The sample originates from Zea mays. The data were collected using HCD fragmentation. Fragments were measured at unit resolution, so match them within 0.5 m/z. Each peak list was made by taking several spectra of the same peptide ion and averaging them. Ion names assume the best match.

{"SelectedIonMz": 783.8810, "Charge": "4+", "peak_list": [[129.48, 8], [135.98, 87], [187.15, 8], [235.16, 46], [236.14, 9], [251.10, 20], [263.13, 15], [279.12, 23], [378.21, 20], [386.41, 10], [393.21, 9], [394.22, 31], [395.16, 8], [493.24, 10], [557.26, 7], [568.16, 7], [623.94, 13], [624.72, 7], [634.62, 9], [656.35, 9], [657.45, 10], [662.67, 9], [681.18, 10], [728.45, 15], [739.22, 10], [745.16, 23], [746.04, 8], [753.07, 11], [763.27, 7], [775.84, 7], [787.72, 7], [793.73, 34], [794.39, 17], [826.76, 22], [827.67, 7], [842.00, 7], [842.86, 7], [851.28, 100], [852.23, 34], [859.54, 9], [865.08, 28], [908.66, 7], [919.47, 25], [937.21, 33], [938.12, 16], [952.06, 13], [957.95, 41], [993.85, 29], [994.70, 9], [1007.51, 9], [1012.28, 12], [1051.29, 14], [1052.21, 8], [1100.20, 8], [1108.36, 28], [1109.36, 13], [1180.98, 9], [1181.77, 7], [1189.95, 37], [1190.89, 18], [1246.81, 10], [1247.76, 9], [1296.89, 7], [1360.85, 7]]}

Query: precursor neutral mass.
3131.495 Da [(m/z − 1.00728) × 4].

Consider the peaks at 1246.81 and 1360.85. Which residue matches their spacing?
For a gap of 114.04, the match is asparagine (N), with residue mass 114.04.

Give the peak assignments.
y7 657.45 | y12 1246.81 | y12^2 623.94 | y13 1360.85 | y13^2 681.18 | y14^2 745.16 | y16^2 851.28 | y17^2 908.66 | y18^2 937.21 | y19^2 993.85 | y20^2 1051.29 | y21^2 1108.36 | y21^3 739.22 | y22^2 1189.95 | y22^3 793.73 | y23^3 826.76 | y24^2 1296.89 | y24^3 865.08 | y25^3 919.47 | y26^3 957.95 | b2 263.13 | b3 378.21 | b5 656.35 | y16-H2O^2 842.00 | a2 235.16 | immonium Y 135.98 | y12+i 1247.76

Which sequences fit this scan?
VYDYDVYNDLGDPDKNPAHQRPVLGGSK
Assignment confidence: almost certain, 99%
Next best: none in contention